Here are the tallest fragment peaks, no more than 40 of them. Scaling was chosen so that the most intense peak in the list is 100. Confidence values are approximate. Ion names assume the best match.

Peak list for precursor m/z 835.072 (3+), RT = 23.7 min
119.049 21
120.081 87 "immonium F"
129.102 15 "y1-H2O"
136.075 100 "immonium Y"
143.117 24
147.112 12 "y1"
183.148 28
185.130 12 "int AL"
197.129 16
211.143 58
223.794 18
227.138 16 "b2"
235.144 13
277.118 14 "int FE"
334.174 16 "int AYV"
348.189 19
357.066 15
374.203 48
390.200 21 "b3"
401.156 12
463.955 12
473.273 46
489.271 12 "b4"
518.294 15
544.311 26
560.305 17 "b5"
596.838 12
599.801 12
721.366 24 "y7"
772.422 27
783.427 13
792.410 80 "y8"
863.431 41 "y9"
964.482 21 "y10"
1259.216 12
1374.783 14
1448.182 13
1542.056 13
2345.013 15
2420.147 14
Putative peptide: [+42.0106]-LAYVALDFEAEM[+15.9949]QTAASSSALEK
Confidence in the match: outside chance, 25%
Not ruled out: something unlisted (favoured, 75%)
Observed mass: 2502.194 Da

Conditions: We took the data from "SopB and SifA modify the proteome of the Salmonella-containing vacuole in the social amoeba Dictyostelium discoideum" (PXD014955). Organisms in this study: Dictyostelium discoideum and Salmonella enterica subsp. enterica serovar Typhimurium str. 14028S. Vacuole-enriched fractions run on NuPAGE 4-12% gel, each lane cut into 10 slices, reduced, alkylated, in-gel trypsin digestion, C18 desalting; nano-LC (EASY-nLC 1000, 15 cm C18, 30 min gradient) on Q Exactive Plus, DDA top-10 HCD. Sample conditions: fraction: gel slice 6. The sample was digested using trypsin. How were the ions fragmented? By HCD.